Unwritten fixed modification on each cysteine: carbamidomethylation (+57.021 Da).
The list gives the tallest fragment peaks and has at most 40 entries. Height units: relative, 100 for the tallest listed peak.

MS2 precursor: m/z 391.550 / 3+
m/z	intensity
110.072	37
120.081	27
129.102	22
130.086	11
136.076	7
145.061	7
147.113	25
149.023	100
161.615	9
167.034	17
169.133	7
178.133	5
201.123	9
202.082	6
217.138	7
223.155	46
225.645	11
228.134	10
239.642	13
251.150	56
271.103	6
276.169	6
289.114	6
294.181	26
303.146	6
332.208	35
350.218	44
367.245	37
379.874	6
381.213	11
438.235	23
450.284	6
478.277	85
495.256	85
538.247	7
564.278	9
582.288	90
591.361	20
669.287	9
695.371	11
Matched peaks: 147.113 (y1 +K); 294.181 (y2 +F); 381.213 (y3 +S); 438.235 (y4 +G); 495.256 (y5 +G); 582.288 (y6 +S); 695.371 (y7 +L); 251.150 (b2 +HI); 350.218 (b3 +V); 478.277 (b4 +Q); 239.642 (b4(2+)); 591.361 (b5 +L); 129.102 (y1-H2O); 130.086 (y1-NH3); 276.169 (y2-H2O); 564.278 (y6-H2O); 332.208 (b3-H2O); 223.155 (a2); 450.284 (a4); 145.061 (internal-SG); 201.123 (internal-LS); 202.082 (internal-SGG); 228.134 (internal-VQ); 289.114 (internal-SGGS); 110.072 (immonium H); 120.081 (immonium F)
Sequences that fit:
- HIVQLSGGSFK, good
PTMs: none | Elemental formula: C53H85N15O15 | Neutral mass: 1171.628 Da | Order taken from the database: H1-I2

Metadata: Origin (species): Homo sapiens. The method of fragmentation was HCD.